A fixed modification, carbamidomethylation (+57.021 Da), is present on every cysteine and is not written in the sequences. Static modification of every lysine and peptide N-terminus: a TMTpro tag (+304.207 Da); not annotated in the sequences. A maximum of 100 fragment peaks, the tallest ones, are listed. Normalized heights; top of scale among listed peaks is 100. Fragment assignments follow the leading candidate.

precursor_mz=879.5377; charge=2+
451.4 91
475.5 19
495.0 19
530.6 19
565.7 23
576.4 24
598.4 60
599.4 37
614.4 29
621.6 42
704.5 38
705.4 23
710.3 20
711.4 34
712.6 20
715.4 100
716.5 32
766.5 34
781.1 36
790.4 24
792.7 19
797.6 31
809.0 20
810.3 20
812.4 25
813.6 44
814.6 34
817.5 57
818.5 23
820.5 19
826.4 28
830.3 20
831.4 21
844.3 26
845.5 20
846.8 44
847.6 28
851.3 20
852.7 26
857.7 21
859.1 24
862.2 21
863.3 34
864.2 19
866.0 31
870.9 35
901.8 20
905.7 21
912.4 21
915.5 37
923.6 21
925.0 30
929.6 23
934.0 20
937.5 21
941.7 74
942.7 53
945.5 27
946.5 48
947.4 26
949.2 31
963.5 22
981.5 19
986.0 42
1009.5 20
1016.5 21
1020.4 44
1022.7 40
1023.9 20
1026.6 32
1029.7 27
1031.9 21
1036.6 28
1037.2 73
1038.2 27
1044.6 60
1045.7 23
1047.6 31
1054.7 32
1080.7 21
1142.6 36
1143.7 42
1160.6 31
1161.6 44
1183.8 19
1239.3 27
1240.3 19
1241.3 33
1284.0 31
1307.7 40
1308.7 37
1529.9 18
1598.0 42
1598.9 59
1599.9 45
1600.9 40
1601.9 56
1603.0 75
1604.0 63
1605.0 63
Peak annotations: y1+ +K 451.4 | y2+ +F 598.4 | y3+ +L 711.4 | y4+ +T 812.4 | y5+ +E 941.7 | y6+ +I 1054.7 | b3+ +GLT 576.4 | b4+ +Q 704.5 | b5+ +I 817.5 | b6+ +E 946.5 | b7+ +T 1047.6 | b9+ +LF 1307.7 | y5-H2O+ 923.6 | y6-H2O+ 1036.6 | b6-NH3+ 929.6 | b7-H2O+ 1029.7 | precursor-H2O++ 870.9 | y3+ isotope 712.6 | b5+ isotope 818.5 | y5+ isotope 942.7 | b6+ isotope 947.4 | b9+ isotope 1308.7
Candidates, best first:
1) GLTQIETLFK [firm]
Modifications: only the fixed ones
Chemical formula: C69[13C]14H138N14[15N]4O22
Precursor error: +1.4 ppm
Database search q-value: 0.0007
Species: Homo sapiens
Neutral mass: 1757.061 Da
Termini: one end was not made by the enzyme

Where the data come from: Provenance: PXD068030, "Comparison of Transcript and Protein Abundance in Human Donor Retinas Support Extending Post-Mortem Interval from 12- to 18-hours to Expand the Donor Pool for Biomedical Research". The sample comes from Homo sapiens. Recorded for this sample: material: retina (macular punch inferior to fovea); mixed in multiplex: post-mortem interval 12 h and 18 h, 7 donors; fraction: high pH fraction 32% acetonitrile. Protease used: trypsin. Measured on Orbitrap Eclipse (CID). MS2 resolution: low (0.5 m/z tolerance).